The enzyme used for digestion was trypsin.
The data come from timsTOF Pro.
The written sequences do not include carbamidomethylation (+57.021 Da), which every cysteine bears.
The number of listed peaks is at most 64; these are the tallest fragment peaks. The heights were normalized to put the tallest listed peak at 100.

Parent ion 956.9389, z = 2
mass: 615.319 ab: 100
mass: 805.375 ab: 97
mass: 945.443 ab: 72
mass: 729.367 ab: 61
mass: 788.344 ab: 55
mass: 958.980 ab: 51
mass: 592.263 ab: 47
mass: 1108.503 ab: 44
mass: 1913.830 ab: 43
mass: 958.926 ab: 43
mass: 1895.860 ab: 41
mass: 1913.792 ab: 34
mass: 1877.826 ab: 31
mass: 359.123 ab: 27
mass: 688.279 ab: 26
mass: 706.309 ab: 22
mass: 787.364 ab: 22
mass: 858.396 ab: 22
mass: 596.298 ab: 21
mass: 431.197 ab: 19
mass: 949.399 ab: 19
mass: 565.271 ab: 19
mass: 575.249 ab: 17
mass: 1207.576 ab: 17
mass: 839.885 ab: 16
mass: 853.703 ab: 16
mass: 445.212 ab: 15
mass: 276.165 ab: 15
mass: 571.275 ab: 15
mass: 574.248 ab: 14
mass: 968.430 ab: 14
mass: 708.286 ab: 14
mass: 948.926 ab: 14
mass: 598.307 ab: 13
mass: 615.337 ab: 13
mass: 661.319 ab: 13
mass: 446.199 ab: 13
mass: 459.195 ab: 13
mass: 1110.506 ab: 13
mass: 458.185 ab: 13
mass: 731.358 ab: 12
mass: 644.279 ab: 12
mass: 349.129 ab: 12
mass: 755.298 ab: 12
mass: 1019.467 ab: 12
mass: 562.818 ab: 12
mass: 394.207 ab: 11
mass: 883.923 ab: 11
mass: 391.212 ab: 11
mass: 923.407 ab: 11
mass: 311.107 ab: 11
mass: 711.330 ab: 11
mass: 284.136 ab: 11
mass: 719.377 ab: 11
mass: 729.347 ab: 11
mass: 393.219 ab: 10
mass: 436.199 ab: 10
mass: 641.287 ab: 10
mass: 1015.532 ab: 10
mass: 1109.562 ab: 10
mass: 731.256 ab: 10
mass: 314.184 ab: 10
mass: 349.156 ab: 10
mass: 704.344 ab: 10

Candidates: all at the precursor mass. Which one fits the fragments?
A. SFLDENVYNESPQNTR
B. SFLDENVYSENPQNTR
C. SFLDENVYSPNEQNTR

SFLDENVYSENPQNTR, option B.

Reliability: 99%
Ion assignments:
276.165: y2
615.319: y5
729.367: y6
858.396: y7
945.443: y8
1108.503: y9
1207.576: y10
661.319: y11(2+)
839.885: y14(2+)
592.263: b5
706.309: b6
805.375: b7
968.430: b8
445.212: b4-18
574.248: b5-18
787.364: b7-18
788.344: b7-17
359.123: int(DEN)